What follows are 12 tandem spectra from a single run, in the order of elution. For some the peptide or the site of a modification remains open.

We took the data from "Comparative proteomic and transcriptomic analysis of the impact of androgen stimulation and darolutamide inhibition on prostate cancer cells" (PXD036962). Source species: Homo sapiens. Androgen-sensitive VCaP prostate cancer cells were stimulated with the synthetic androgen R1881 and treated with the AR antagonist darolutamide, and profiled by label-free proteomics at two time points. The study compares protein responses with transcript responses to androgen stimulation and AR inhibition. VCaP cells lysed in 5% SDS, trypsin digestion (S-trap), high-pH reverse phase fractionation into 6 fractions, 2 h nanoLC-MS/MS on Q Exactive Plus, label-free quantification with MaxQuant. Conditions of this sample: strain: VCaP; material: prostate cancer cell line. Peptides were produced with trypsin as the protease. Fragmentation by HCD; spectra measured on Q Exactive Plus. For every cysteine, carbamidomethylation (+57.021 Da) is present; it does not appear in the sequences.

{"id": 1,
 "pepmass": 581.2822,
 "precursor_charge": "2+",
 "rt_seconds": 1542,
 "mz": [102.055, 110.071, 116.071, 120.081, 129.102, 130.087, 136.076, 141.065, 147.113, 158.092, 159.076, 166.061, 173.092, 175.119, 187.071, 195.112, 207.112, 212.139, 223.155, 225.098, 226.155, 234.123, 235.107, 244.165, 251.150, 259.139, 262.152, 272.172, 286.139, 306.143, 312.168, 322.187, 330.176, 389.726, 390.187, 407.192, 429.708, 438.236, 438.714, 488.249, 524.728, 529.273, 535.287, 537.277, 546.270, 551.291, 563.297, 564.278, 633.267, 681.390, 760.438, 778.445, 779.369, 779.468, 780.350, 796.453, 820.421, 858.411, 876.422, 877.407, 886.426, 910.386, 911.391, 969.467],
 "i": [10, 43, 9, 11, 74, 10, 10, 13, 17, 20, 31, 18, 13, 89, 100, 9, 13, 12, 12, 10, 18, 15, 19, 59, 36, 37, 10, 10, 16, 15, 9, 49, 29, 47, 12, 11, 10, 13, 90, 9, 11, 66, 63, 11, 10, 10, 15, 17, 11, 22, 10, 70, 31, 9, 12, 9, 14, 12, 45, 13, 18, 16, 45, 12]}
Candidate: KM[Oxidation]LEDPQER 90%
Precursor mass error: +0.2 ppm | Share of listed intensity explained: 16% | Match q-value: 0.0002 | Source protein: Probable ATP-dependent RNA helicase DDX23 (DDX23, Q9BUQ8) | Location: 204-212
Explained peaks: immonium E 102.055, y1-NH3 158.092, y1 175.119, b2-CH4SO 212.139, b7 2+ 429.708, y4 529.273, b7 858.411, y7 886.426, y8-CH4SO 969.467

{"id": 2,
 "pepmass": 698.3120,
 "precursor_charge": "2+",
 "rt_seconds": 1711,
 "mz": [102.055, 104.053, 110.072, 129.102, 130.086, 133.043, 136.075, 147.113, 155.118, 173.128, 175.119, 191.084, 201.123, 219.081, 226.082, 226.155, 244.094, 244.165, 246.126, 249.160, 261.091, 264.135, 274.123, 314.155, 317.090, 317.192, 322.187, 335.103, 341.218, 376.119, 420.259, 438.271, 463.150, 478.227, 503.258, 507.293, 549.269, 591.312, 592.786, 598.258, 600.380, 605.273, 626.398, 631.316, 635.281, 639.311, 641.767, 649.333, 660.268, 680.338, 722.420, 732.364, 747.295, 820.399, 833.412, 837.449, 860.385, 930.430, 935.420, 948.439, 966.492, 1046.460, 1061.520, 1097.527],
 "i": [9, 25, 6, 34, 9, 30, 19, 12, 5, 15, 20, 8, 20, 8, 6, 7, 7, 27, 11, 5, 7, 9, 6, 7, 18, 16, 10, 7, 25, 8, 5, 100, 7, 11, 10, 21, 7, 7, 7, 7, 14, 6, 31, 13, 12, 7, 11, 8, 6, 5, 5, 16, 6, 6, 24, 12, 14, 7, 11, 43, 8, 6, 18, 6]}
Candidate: SSCLDTTQADAAR 99%
Precursor mass error: -0.1 ppm | Share of listed intensity explained: 26% | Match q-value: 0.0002 | Source protein: Protein dispatched homolog 2 (DISP2, A7MBM2) | Location: 351-363
Explained peaks: immonium C(cam) 133.043, y1 175.119, b3-H2O 317.090, y3 317.192, b3 335.103, y5 503.258, y6 631.316, y7 732.364, b7-H2O 747.295, y8 833.412, y9-H2O 930.430, y9 948.439, y10 1061.520

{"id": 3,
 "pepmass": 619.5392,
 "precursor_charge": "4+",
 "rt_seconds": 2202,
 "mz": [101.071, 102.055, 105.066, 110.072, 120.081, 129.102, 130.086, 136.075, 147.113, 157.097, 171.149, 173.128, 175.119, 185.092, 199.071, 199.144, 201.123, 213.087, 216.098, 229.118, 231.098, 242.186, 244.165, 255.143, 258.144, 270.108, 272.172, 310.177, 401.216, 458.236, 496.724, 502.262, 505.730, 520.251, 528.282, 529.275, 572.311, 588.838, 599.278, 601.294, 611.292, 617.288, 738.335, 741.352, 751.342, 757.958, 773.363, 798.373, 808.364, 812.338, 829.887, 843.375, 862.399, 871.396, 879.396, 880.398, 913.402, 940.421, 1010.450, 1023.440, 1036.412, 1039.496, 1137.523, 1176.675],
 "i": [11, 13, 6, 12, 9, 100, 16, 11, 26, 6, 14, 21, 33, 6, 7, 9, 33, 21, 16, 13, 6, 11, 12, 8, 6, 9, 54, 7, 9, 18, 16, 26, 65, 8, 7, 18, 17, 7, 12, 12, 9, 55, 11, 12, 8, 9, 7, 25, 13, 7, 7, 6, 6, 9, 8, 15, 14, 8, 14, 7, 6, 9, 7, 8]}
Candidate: LKAEEMDTEDRPEASGVDTEPR 90%
Precursor mass error: +1.8 ppm | Share of listed intensity explained: 29% | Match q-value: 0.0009 | Source protein: EH domain-binding protein 1-like protein 1 (EHBP1L1, Q8N3D4) | Location: 376-397
Explained peaks: immonium E 102.055, y1 175.119, internal ASG 216.098, b2 242.186, y2-NH3 255.143, y2 272.172, y3 401.216, y4 502.262, y5-H2O 599.278, y5 617.288, b14 2+ 808.364, y15 2+ 829.887, y8-NH3 843.375, b16-H2O 2+ 871.396, b16 2+ 880.398

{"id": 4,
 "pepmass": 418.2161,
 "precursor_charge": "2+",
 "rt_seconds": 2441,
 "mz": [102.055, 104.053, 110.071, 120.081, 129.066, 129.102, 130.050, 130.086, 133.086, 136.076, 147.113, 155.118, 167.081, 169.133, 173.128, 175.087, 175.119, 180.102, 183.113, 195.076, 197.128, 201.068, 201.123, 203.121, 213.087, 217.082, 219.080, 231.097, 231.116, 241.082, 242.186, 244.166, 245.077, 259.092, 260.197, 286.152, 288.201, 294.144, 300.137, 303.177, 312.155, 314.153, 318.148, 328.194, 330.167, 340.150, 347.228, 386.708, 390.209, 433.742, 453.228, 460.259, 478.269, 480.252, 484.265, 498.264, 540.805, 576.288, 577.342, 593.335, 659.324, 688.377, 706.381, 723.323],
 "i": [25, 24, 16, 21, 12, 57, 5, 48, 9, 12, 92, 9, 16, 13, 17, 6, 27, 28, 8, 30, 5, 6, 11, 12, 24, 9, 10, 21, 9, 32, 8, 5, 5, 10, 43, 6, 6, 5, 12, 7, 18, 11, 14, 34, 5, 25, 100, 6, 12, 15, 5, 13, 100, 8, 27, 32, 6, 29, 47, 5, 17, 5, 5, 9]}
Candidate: EEVMSLK 99%
Precursor mass error: +2.3 ppm | Share of listed intensity explained: 59% | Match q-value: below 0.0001 | Source protein: Protein FAM76B (FAM76B, Q5HYJ3) | Location: 254-260
Explained peaks: a1 102.055, immonium M 104.053, y1-H2O 129.102, y1-NH3 130.086, y1 147.113, internal SL-CO 173.128, internal SL-H2O 183.113, internal MS-H2O 201.068, internal SL 201.123, internal VM-CO 203.121, internal MS 219.080, a2 231.097, internal VM 231.116, b2-H2O 241.082, y2-H2O 242.186, b2 259.092, y2 260.197, internal VMS-H2O 300.137, internal VMS 318.148, a3 330.167, b3-H2O 340.150, y3 347.228, y4-H2O 460.259, y4 478.269, y5 577.342, y6 706.381

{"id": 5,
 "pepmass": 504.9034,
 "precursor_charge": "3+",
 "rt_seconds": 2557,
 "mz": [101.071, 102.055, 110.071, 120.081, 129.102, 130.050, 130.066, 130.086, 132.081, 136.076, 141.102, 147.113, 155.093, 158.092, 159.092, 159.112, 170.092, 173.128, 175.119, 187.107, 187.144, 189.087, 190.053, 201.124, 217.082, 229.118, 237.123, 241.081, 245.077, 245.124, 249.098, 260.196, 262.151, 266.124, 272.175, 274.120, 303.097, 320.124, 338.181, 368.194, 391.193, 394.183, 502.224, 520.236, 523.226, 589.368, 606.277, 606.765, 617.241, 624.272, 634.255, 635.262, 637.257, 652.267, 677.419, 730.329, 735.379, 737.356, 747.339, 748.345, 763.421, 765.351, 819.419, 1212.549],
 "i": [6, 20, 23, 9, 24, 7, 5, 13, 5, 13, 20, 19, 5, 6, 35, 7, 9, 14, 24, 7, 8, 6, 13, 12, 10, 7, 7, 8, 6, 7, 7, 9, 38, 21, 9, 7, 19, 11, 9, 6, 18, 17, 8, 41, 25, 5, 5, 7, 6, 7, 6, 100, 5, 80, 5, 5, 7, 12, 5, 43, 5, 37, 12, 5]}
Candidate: HQGAEELLDEESR 99%
Precursor mass error: +2.1 ppm | Share of listed intensity explained: 62% | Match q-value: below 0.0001 | Source protein: Coiled-coil domain-containing protein 93 (CCDC93, Q567U6) | Location: 185-197
Explained peaks: immonium Q 101.071, immonium E 102.055, immonium H 110.071, y1-NH3 158.092, y1 175.119, internal ES-CO 189.087, internal LD-CO 201.124, internal ES 217.082, internal LD 229.118, internal DE 245.077, y2-NH3 245.124, b2-NH3 249.098, y2 262.151, b2 266.124, y3 391.193, b4 394.183, y4-H2O 502.224, y4 520.236, b5 523.226, a6 624.272, b6-H2O 634.255, y5 635.262, b6 652.267, y6-H2O 730.329, a7 737.356, b7-H2O 747.339, y6 748.345, b7 765.351

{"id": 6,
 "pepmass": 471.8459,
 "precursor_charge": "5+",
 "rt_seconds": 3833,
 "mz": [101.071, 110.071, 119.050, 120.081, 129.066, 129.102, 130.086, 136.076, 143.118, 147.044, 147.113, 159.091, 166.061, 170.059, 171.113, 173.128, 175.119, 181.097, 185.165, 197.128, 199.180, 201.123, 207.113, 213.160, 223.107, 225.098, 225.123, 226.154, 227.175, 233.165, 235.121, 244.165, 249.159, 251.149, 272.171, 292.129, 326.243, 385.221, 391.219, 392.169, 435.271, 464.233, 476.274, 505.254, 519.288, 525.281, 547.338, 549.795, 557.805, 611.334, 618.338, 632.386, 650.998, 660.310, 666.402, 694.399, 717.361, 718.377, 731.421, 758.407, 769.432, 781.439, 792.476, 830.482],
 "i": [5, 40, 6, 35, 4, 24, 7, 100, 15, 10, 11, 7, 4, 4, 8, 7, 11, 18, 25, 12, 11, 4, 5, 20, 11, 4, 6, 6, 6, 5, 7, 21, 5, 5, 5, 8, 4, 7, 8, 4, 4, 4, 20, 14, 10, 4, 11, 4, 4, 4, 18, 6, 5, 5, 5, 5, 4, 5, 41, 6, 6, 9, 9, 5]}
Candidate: YQLGSSFHSHLSELHIFQPK 90%
Precursor mass error: +5.2 ppm | Share of listed intensity explained: 42% | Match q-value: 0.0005 | Source protein: Zinc finger protein 525 (ZNF525, Q8N782) | Location: 138-157
Explained peaks: immonium Q 101.071, immonium H 110.071, immonium F 120.081, y1-H2O 129.102, y1-NH3 130.086, immonium Y 136.076, y1 147.113, y2-H2O 226.154, y2 244.165, b2 292.129, y6 2+ 385.221, y4 519.288, y9 2+ 549.795, y5 632.386, y17 3+ 650.998, y12 2+ 718.377, y6 769.432

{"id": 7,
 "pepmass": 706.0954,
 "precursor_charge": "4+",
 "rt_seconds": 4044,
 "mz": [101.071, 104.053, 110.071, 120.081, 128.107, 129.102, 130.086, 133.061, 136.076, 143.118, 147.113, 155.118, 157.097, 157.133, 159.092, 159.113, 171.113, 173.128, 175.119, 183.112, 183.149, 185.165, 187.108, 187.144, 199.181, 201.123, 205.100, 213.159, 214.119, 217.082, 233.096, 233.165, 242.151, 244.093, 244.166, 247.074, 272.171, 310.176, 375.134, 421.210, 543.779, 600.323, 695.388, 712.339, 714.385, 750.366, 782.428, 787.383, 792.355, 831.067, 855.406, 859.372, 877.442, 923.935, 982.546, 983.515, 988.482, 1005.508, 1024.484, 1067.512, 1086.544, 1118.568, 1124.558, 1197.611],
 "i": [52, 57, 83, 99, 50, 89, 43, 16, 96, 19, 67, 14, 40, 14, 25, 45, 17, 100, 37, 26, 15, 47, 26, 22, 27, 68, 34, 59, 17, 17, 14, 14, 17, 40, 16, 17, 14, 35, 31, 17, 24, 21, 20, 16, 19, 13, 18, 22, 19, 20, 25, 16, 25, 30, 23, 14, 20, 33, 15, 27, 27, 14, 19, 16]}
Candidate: VTMDQLSTVHHEMGHIQYYLQYK 90%
Precursor mass error: +5.7 ppm | Share of listed intensity explained: 48% | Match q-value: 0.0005 | Source protein: Angiotensin-converting enzyme (ACE, P12821) | Location: 380-402
Explained peaks: immonium Q 101.071, immonium M 104.053, immonium H 110.071, y1-H2O 129.102, y1-NH3 130.086, immonium Y 136.076, y1 147.113, a2 173.128, b2-H2O 183.112, b2 201.123, y2 310.176, internal MDQ 375.134, y3-NH3 421.210, y5 714.385, y13 2+ 855.406, b8-NH3 859.372, y6 877.442, y14 2+ 923.935, y7-NH3 988.482, y7 1005.508, y17 2+ 1067.512, y8 1118.568

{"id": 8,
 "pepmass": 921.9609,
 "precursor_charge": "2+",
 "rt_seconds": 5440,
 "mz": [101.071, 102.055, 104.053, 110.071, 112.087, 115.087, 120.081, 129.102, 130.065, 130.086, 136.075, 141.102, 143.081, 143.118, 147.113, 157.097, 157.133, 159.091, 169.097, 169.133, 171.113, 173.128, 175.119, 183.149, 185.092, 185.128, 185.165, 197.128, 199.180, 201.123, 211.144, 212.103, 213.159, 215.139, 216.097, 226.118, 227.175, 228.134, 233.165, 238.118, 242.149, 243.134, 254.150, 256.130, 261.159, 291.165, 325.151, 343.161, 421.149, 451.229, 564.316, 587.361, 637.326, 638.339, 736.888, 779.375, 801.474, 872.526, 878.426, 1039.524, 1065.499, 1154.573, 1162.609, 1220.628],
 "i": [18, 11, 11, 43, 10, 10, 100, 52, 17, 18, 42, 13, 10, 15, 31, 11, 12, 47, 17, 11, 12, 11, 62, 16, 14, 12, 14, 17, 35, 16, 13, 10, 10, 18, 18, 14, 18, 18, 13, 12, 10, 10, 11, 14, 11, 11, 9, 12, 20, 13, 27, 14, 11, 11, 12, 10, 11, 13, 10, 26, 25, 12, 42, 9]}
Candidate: M[Oxidation]SWFLPTVLDTGQGFK 60%
Explained peaks: immonium Q 101.071, immonium M 104.053, immonium F 120.081, y1-H2O 129.102, y1-NH3 130.086, y1 147.113, immonium W 159.091, b3 421.149, y6 637.326, y12 2+ 638.339, y11 1162.609

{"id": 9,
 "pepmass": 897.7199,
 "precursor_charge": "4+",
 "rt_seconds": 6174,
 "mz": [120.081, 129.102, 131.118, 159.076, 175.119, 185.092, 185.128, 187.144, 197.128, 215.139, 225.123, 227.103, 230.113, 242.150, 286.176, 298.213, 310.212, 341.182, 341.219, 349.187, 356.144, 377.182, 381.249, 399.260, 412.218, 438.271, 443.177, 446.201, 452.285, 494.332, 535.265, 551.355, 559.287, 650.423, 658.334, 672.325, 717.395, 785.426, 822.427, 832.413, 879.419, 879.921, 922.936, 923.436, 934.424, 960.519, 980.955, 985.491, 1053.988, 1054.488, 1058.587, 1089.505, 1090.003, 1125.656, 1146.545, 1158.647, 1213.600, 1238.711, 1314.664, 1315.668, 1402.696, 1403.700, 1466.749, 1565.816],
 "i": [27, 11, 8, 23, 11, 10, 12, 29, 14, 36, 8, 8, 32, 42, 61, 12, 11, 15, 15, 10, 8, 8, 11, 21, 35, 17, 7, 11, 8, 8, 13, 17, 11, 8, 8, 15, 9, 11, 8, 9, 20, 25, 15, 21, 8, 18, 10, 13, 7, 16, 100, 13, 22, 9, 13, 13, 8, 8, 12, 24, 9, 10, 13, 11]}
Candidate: IQVLTDKIDVLLQQIEELGSEGKVEEAQGM[Oxidation]MK 30%; alternatively IQVLTDKIDVLLQQIEELGSEGKVEEAQGMM[Oxidation]K 25%
Explained peaks, taking the likeliest candidate: y1-H2O 129.102, b2-NH3 225.123, b2 242.150, b3 341.219, y17 2+ 934.424, b10 1125.656
Apparently also in the isolation window: TLALLAFDSPEESPFGDLLHTMQR, 3+, precursor 896.78. Ions: y1 175.119, b2 215.139, b3 286.176, b4 399.260, y4 535.265, y5 672.325, y11 1314.664

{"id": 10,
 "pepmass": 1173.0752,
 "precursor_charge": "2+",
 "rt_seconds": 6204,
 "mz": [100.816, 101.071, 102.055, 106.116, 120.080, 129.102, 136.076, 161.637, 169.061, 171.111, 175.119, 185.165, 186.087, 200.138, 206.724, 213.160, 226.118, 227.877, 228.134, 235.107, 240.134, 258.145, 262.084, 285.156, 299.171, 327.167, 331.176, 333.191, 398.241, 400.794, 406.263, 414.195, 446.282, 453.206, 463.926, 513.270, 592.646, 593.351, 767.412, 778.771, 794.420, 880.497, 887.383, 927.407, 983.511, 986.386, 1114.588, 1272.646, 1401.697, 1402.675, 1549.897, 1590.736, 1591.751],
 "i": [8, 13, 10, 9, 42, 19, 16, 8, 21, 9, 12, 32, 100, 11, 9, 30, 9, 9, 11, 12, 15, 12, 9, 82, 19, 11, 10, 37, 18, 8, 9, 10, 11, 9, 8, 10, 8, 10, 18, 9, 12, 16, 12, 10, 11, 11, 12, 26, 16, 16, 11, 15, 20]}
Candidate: GQVIDANM[Oxidation]VEGTAYLSSFLWK 99%
Precursor mass error: -2.2 ppm | Share of listed intensity explained: 66% | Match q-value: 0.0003 | Source protein: Alpha-methylacyl-CoA racemase (AMACR, Q9UHK6) | Location: 177-197
Explained peaks: immonium Q 101.071, immonium E 102.055, immonium F 120.080, y1-H2O 129.102, immonium Y 136.076, b2-NH3 169.061, internal VI-CO 185.165, b2 186.087, internal QV-CO 200.138, internal VI 213.160, internal QV 228.134, internal AY 235.107, internal NM[Oxidation] 262.084, b3 285.156, y2 333.191, b4 398.241, y3 446.282, b5 513.270, y4 593.351, y6 767.412, y7 880.497, b9-NH3 927.407, y9 1114.588, y11 1272.646, y12 1401.697

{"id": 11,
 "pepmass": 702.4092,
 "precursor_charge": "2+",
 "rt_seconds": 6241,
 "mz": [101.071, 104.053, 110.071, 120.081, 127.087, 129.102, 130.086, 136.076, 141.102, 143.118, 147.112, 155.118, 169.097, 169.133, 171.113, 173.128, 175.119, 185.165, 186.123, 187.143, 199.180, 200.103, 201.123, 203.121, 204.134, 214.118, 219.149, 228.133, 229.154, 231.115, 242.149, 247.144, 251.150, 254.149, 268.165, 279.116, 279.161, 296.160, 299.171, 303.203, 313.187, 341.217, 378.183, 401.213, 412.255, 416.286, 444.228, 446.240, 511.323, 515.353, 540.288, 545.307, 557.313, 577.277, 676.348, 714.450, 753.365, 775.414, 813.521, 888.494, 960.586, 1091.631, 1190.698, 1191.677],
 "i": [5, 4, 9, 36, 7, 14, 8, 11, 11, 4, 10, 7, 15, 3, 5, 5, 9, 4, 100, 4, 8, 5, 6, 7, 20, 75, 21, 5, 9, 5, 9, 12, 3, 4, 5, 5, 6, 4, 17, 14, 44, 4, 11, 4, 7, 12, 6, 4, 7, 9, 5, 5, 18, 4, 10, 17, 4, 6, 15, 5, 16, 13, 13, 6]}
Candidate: NVVMFVAQVLVGK 99%
Precursor mass error: +2.3 ppm | Share of listed intensity explained: 72% | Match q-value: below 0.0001 | Source protein: Zinc finger CCCH-type antiviral protein 1 (ZC3HAV1, Q7Z2W4) | Location: 837-849
Explained peaks: immonium Q 101.071, immonium M 104.053, immonium F 120.081, y1-H2O 129.102, y1-NH3 130.086, internal VA-CO 143.118, y1 147.112, internal VA 171.113, a2 186.123, internal AQ 200.103, internal VM-CO 203.121, y2 204.134, b2 214.118, internal FV-CO 219.149, internal QV 228.133, internal VM 231.115, internal FV 247.144, internal MF 279.116, b3-NH3 296.160, internal VAQ 299.171, y3 303.203, b3 313.187, internal QVL 341.217, internal VMF 378.183, internal AQVL 412.255, y4 416.286, b4 444.228, internal FVAQ 446.240, y5 515.353, y7 714.450, y8 813.521, y9 960.586, y10 1091.631, y11 1190.698

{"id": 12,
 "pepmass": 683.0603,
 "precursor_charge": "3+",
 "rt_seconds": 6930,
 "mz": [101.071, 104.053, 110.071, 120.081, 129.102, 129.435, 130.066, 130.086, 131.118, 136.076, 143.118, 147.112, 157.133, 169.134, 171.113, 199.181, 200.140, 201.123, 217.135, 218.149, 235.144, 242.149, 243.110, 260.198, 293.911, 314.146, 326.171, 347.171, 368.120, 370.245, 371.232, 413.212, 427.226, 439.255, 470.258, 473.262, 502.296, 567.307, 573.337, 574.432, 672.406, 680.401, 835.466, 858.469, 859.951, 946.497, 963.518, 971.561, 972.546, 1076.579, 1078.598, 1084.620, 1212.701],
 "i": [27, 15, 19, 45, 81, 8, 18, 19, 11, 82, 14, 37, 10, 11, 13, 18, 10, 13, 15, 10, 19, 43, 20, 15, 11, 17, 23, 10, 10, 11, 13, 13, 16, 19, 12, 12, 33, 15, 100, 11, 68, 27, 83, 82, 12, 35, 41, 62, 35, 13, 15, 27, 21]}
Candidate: KYPIDLAGLLQYVANQLK 99%
Precursor mass error: +3.8 ppm | Share of listed intensity explained: 71% | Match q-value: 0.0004 | Source protein: THO complex subunit 2 (THOC2, Q8NI27) | Location: 652-669
Explained peaks: immonium Q 101.071, y1-H2O 129.102, y1-NH3 130.086, immonium Y 136.076, internal GL-CO 143.118, y1 147.112, internal GL 171.113, internal LQ 242.149, internal NQ 243.110, y2 260.198, internal ANQ 314.146, internal PID 326.171, y3-H2O 370.245, y3-NH3 371.232, internal VANQ 413.212, internal PIDL 439.255, b4 502.296, y5 573.337, y6 672.406, y7 835.466, b8 858.469, y8-NH3 946.497, y8 963.518, b9 971.561, b10 1084.620, b11 1212.701